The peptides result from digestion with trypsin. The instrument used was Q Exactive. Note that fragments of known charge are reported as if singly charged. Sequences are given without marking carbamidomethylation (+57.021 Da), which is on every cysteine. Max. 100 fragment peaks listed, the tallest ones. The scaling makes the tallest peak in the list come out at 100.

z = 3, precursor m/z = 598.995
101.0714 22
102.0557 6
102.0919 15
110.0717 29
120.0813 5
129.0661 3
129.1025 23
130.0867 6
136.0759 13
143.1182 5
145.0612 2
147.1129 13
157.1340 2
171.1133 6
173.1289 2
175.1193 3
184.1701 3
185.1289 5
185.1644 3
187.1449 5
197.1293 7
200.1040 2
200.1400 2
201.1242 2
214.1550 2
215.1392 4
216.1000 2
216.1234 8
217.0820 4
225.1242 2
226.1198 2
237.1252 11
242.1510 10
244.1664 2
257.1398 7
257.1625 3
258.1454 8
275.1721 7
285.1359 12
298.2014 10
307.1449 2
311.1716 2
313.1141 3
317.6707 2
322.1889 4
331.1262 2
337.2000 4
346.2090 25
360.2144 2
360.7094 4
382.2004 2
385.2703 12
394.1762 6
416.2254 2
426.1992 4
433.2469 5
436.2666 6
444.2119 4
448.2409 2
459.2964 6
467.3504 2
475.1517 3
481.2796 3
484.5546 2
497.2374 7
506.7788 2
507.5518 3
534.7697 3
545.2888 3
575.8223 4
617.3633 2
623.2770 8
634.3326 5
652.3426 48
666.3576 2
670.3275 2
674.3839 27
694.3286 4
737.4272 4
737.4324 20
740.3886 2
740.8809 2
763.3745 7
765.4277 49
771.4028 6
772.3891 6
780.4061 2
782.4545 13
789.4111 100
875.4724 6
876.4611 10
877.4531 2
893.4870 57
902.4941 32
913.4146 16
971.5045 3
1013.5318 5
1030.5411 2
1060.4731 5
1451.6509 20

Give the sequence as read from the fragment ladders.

From precursor m/z 598.995 and charge 3+, the neutral mass comes to 1793.963 Da.

Start at 19.018 (water plus a proton) and follow the y series from the C-terminus:
y1 147.1129: +128.0951 = K
y2 275.1721: +128.0592 = Q
y3 346.2090: +71.0369 = A
y4 459.2964: +113.0874 = L/I
y6 617.3633: +158.0669 = perhaps A + S, or G + T (order unknown)
y7 674.3839: +57.0206 = G
y8 789.4111: +115.0272 = possibly D
y9 902.4941: +113.0830 = L/I
From: last y ion; to: whole peptide (MH+); difference: 892.48 = an unread stretch

With a proton (1.007) as the starting point, the b ladder from the N-terminus reads:
b2 200.1400: +199.1327 = perhaps A + K (order unknown)
b3 337.2000: +137.0600 = H
b4 436.2666: +99.0666 = V
b6 652.3426: +216.0760 = perhaps D + T, or E + S (order unknown)
b7 765.4277: +113.0851 = L/I
b8 893.4870: +128.0593 = Q

These singly charged ions give only part of the sequence: <gap 199.1327>HV<gap 216.0760>LQL<gap 115.0272>G<gap 158.0669>LAQK. L = Leu or Ile.

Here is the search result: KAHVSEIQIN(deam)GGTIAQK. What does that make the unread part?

199.1327 Da is KA, whose residues add up to 199.132.
216.0760 Da is SE, whose residues add up to 216.075.
115.0272 Da is N(deam), whose residues add up to 115.027.
158.0669 Da is GT, whose residues add up to 158.069.
Peptide mass: 1793.964 Da (calculated).

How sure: 99%
Explained peaks:
ion	m/z
y(1)	147.11
y(2)	275.17
y(3)	346.21
y(4)	459.30
y(6)	617.36
y(7)	674.38
y(8)	789.41
y(9)	902.49
b(2)	200.14
b(3)	337.20
b(4)	436.27
b(6)	652.34
b(7)	765.43
b(8)	893.49
y(1)-H2O	129.10
y(1)-NH3	130.09
y(2)-H2O	257.16
y(2)-NH3	258.15
y(8)-H2O	771.40
y(8)-NH3	772.39
y(10)-NH3	1013.53
y(10)-H2O²⁺	506.78
b(6)-H2O	634.33
b(6)-H2O²⁺	317.67
b(8)-H2O	875.47
b(8)-NH3	876.46
a(7)	737.43
int. IA-CO	157.13
int. IA	185.13
int. TI-CO	187.14
int. TI-H2O	197.13
int. AQ	200.10
int. IQ-CO	214.16
int. TI	215.14
int. GGT	216.10
int. SE	217.08
int. IQ	242.15
int. N(deam)GGT	331.13
imm(Q)	101.07
imm(E)	102.06
imm(H)	110.07